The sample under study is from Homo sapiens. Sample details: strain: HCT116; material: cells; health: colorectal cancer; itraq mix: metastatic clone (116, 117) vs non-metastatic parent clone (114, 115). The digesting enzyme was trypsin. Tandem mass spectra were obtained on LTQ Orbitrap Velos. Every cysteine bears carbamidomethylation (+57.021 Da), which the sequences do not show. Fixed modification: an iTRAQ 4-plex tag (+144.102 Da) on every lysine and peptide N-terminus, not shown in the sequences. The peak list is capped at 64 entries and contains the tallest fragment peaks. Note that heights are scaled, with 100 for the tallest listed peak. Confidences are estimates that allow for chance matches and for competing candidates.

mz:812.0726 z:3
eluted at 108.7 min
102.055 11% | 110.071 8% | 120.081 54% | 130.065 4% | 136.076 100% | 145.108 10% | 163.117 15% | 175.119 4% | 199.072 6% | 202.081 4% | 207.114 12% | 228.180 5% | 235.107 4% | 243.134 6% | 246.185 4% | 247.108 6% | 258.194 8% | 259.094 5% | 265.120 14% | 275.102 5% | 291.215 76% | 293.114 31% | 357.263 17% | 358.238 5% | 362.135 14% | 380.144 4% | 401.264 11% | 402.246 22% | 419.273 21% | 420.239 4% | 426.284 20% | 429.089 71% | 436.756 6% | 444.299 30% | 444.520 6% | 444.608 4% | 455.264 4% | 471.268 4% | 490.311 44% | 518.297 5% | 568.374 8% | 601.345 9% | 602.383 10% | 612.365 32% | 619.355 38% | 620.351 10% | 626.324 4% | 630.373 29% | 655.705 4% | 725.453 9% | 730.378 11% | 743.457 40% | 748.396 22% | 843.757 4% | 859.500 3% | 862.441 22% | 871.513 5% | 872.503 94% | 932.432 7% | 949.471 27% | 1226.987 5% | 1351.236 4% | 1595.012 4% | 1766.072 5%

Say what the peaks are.
291.215  y1
419.273  y2
490.311  y3
619.355  y4
748.396  y5
862.441  y6
949.471  y7
258.194  b1
357.263  b2
444.299  b3
630.373  b4
743.457  b5
872.503  b6
401.264  y2-18
402.246  y2-17
601.345  y4-18
426.284  b3-18
612.365  b4-18
725.453  b5-18
602.383  a4
202.081  int(SN)
207.114  int(SF-28)
235.107  int(SF)
243.134  int(LE)
259.094  int(EE)
265.120  int(EY-28)
275.102  int(EY-18)
293.114  int(EY)
362.135  int(YES-18)
380.144  int(YES)
102.055  immonium E
120.081  immonium F
136.076  immonium Y

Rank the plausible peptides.
IVSWLEYESSFSNEEAQK [very strong, 99%]

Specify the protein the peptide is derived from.
Peptidyl-prolyl cis-trans isomerase FKBP4 (FKBP4, Q02790), residues 296 to 313.

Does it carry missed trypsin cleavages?
No, none.

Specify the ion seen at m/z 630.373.
The ion b4 accounts for m/z 630.373: the first 4 residues (IVSW), charge 1+.